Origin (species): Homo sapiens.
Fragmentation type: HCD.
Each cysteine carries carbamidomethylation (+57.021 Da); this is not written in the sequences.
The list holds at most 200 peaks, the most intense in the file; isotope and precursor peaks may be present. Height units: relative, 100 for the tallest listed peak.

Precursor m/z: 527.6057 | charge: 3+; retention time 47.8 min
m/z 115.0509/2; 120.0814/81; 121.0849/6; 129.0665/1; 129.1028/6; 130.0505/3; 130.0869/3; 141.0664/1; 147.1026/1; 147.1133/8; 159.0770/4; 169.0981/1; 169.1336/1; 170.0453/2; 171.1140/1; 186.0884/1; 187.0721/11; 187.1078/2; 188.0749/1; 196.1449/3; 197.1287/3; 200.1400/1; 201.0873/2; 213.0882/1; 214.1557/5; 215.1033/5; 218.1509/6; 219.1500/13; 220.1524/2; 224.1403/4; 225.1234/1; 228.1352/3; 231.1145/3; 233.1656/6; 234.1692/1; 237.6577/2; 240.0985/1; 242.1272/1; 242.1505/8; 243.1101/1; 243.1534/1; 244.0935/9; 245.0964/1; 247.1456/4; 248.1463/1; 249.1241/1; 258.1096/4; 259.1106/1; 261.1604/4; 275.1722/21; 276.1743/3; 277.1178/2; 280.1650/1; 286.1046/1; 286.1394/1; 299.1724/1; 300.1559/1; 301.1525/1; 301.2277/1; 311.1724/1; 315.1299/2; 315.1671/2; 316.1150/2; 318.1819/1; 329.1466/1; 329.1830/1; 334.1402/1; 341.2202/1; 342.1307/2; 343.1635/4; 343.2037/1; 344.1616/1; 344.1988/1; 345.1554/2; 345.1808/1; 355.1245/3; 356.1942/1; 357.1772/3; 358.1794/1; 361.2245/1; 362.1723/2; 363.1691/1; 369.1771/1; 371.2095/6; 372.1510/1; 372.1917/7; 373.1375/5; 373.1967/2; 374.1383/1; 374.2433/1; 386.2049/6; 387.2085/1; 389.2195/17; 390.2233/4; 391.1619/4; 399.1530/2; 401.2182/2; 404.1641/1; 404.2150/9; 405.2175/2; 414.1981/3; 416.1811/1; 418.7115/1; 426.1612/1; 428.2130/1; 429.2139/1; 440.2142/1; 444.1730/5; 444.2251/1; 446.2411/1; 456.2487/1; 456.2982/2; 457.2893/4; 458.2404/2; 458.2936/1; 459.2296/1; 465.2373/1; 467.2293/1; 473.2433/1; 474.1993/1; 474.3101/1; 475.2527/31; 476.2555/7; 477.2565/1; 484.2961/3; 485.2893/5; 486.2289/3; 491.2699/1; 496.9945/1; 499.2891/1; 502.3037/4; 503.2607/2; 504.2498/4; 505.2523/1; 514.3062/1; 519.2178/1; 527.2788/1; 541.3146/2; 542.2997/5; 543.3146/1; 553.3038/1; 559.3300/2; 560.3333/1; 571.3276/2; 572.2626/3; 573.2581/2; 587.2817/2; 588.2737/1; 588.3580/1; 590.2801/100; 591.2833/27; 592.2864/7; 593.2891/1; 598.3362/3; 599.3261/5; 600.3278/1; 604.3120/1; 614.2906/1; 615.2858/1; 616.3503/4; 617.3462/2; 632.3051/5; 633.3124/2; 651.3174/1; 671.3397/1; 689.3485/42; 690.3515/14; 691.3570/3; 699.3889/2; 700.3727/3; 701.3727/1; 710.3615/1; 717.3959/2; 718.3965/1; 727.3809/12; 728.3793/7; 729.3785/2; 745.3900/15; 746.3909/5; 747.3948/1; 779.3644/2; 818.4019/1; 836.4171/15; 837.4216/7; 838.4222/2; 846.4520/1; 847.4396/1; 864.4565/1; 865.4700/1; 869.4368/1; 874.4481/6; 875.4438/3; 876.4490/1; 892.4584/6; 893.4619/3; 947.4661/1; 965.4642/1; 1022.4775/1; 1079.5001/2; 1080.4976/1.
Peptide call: QLFIGGEFVDAEGAK 99%
PTMs: none; Theoretical neutral mass: 1579.7882 Da; Mass error: +4.5 ppm; Intensity explained: 83%; Bond coverage: 13 of 14; Source protein: Cytosolic 10-formyltetrahydrofolate dehydrogenase (ALDH1L1, O75891); Location: 423-437; Stretches of unproven order: Q1-L2
Marked peaks: 115.05 -> internal-GG | 120.08 -> Imm-F | 121.08 -> Imm-F 13C | 129.07 -> internal-GA | 129.10 -> y1-18 | 130.09 -> y1-17 | 147.11 -> y1 | 159.08 -> internal-GE-28 | 171.11 -> internal-IG | 187.07 -> internal-GE | 187.11 -> internal-VD-28 | 188.07 -> internal-GE 13C | 200.14 -> y2-18 | 201.09 -> internal-AE | 214.16 -> a2 | 215.10 -> internal-VD | 218.15 -> y2 | 219.15 -> internal-FV-28 | 220.15 -> internal-FV-28 13C | 224.14 -> b2-18 | 225.12 -> b2-17 | 228.14 -> internal-IGG | 233.17 -> internal-LF-28 | 234.17 -> internal-LF-28 13C | 240.10 -> internal-AEG-18 | 242.15 -> b2 | 243.15 -> b2 13C | 244.09 -> internal-GGE | 245.10 -> internal-GGE 13C | 247.15 -> internal-FV | 248.15 -> internal-FV 13C | 249.12 -> internal-EF-28 | 258.11 -> internal-AEG | 259.11 -> internal-EF-18 | 261.16 -> internal-LF | 275.17 -> y3 | 276.17 -> y3 13C | 277.12 -> internal-EF | 286.14 -> internal-VDA | 316.12 -> internal-DAE | 318.18 -> internal-FIG | 329.15 -> internal-AEGA | 334.14 -> internal-GEF | 345.18 -> y7^2 | 357.18 -> internal-IGGE | 358.18 -> internal-IGGE 13C | 361.22 -> a3 | 362.17 -> internal-FVD | 371.21 -> b3-18 | 372.19 -> b3-17 | 373.14 -> internal-DAEG | 373.20 -> b3-17 13C | 374.14 -> internal-DAEG 13C | 374.24 -> internal-LFI | 386.20 -> y4-18 | 387.21 -> y4-18 13C | 389.22 -> b3 | 390.22 -> b3 13C | 391.16 -> internal-GGEF | 404.22 -> y4 | 405.22 -> y4 13C | 418.71 -> y8^2 | 474.31 -> a4 | 475.25 -> y5 | 476.26 -> y5 13C | 477.26 -> y5 13C2 | 484.30 -> b4-18 | 502.30 -> b4 | 541.31 -> b5-18 | 542.30 -> b5-17 | 559.33 -> b5 | 560.33 -> b5 13C | 573.26 -> y6-17 | 590.28 -> y6 | 591.28 -> y6 13C | 592.29 -> y6 13C2 | 593.29 -> y6 13C3 | 598.34 -> b6-18 | 599.33 -> b6-17 | 600.33 -> b6-17 13C | 616.35 -> b6 | 671.34 -> y7-18 | 689.35 -> y7 | 690.35 -> y7 13C | 691.36 -> y7 13C2 | 717.40 -> a7 | 718.40 -> a7 13C | 727.38 -> b7-18 | 728.38 -> b7-18 13C | 729.38 -> b7-18 13C2 | 745.39 -> b7 | 746.39 -> b7 13C | 747.39 -> b7 13C2 | 818.40 -> y8-18 | 836.42 -> y8 | 837.42 -> y8 13C | 838.42 -> y8 13C2 | 874.45 -> b8-18 | 875.44 -> b8-18 13C | 876.45 -> b8-18 13C2 | 892.46 -> b8 | 893.46 -> b8 13C | 965.46 -> y9 | 1022.48 -> y10 | 1079.50 -> y11 | 1080.50 -> y11 13C